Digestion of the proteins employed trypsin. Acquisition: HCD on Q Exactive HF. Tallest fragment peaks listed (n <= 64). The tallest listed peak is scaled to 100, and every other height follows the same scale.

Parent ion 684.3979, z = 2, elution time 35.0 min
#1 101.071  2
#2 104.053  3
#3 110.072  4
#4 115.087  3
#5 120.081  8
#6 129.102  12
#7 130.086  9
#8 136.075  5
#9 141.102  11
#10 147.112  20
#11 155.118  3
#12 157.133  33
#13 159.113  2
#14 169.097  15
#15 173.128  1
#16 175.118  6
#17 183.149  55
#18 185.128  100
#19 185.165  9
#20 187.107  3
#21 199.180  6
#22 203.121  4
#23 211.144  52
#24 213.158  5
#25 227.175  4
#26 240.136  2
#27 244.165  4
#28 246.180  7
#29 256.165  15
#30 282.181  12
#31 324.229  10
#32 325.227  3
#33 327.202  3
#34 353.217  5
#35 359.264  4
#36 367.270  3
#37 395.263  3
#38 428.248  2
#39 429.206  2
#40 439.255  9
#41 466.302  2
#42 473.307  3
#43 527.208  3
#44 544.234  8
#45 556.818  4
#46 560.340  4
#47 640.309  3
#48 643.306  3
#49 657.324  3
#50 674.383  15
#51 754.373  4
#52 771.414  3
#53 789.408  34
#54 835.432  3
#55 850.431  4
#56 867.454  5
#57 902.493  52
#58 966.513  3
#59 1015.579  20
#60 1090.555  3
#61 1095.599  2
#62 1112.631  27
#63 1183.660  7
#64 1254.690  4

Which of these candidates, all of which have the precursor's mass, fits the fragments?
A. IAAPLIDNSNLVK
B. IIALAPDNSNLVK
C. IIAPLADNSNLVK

A
b and y ions with a match: 16 for A, 9 for B and 10 for C.

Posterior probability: 99%
Fragment ions:
- b2, 185.128
- internal PL-CO, 183.149
- y8, 902.493
- internal PL, 211.144
- y7, 789.408
- a2, 157.133
- y10, 1112.631
- y9, 1015.579
- y1, 147.112
- internal AP, 169.097
- b3, 256.165
- y6, 674.383
- y1-H2O, 129.102
- internal APL, 282.181
- internal AP-CO, 141.102
- internal PLI, 324.229
- y1-NH3, 130.086
- internal LV-CO, 185.165
- internal PLID, 439.255
- y2, 246.180
- y11, 1183.660
- internal LI-CO, 199.180
- internal LV, 213.158
- b4, 353.217
- y10++, 556.818
- y5, 560.340
- y3, 359.264
- internal LI, 227.175
- y4, 473.307
- internal APLI, 395.263
- internal NLV, 327.202
- b5, 466.302
- internal NSNL, 429.206
- y10-NH3, 1095.599